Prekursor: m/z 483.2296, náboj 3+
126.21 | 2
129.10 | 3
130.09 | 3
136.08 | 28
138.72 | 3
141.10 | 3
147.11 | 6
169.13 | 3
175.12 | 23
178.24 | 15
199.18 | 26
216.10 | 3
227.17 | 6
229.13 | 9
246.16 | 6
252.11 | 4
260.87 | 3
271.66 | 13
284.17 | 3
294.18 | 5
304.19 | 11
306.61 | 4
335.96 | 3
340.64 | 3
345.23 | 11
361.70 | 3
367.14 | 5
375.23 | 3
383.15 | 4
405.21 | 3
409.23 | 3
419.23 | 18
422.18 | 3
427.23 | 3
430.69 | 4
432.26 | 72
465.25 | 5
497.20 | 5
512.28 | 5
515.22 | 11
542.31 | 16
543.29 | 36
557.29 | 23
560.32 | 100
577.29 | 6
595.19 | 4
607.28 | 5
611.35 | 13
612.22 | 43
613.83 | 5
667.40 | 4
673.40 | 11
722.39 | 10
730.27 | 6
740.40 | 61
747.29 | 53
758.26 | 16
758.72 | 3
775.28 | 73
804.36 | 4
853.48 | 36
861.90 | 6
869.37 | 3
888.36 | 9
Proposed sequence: MNHNDYIQSVAR
Estimated confidence: 0.99
Molecular formula: C60H94N20O20S
Bond coverage: 9 of 11
Protein match: V-type proton ATPase subunit H (LOC113492751, A0A7E5VD94)
Protein positions: 178-189
Measured neutral mass: 1446.667 Da
Order not fixed by the main ion series: M1-H3
Marked peaks: 560.32 is y5+ | 775.28 is b6+ | 432.26 is y4+ | 747.29 is a6+ | 612.22 is b5+ | 543.29 is y5-NH3+ | 136.08 is Imm-Y | 175.12 is y1+ | 758.26 is b6-NH3+ | 542.31 is y5-H2O+ | 271.66 is y5-H2O++ | 345.23 is y3+ | 673.40 is y6+ | 229.13 is y2-NH3+ | 888.36 is b7+ | 246.16 is y2+ | 367.14 is int(HND) | 497.20 is b4+ | 595.19 is b5-NH3+ | 306.61 is b5++ | 252.11 is int(NH) | 383.15 is b3+ | 216.10 is int(QS) | 405.21 is int(YIQ)

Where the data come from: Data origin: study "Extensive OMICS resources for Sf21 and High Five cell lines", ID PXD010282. Species listed for the study: Spodoptera frugiperda and Trichoplusia ni. Sample conditions: strain: High Five; material: cells; extract: tryptic peptides, high pH reversed-phase prefractionated; method: MaxQuant Andromeda peak list, HCD FTMS. Digest: trypsin. Processing: isotope clusters collapsed and converted to charge 1; other peaks left as measured.